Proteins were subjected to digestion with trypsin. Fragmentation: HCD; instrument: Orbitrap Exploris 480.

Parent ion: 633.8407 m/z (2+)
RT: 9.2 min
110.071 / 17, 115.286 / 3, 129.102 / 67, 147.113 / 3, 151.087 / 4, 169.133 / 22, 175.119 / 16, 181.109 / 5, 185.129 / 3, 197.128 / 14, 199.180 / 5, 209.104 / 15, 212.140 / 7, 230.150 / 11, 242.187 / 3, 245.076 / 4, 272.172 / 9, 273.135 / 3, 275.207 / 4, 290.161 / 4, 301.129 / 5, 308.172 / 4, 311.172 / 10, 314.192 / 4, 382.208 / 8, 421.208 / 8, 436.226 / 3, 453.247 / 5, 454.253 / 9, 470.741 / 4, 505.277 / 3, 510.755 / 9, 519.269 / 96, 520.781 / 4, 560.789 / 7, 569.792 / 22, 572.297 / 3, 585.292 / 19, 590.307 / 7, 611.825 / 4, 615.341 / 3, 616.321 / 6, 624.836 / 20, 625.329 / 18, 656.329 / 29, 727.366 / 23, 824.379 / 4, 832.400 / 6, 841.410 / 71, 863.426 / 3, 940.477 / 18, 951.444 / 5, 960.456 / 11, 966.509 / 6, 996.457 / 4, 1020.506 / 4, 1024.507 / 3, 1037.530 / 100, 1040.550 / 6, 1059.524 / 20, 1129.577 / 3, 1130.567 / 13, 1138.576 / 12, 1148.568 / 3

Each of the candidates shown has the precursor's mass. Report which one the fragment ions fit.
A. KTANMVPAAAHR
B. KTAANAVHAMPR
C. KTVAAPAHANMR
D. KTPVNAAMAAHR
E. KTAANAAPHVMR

D

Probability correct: 99%
Assigned peaks: 175.12 [y1], 454.25 [y4], 585.29 [y5], 656.33 [y6], 727.37 [y7], 841.41 [y8], 421.21 [y8(2+)], 940.48 [y9], 470.74 [y9(2+)], 1037.53 [y10], 519.27 [y10(2+)], 1138.58 [y11], 569.79 [y11(2+)], 230.15 [b2], 824.38 [y8-17], 1020.51 [y10-17], 510.76 [y10-17(2+)], 560.79 [y11-18(2+)], 212.14 [b2-18], 624.84 [parent-18(2+)], 625.33 [parent-17(2+)], 169.13 [PV-28 internal], 181.11 [AH-28 internal], 197.13 [PV internal], 209.10 [AH internal], 311.17 [PVN internal], 382.21 [PVNA internal], 453.25 [PVNAA internal], 110.07 [imm(H)]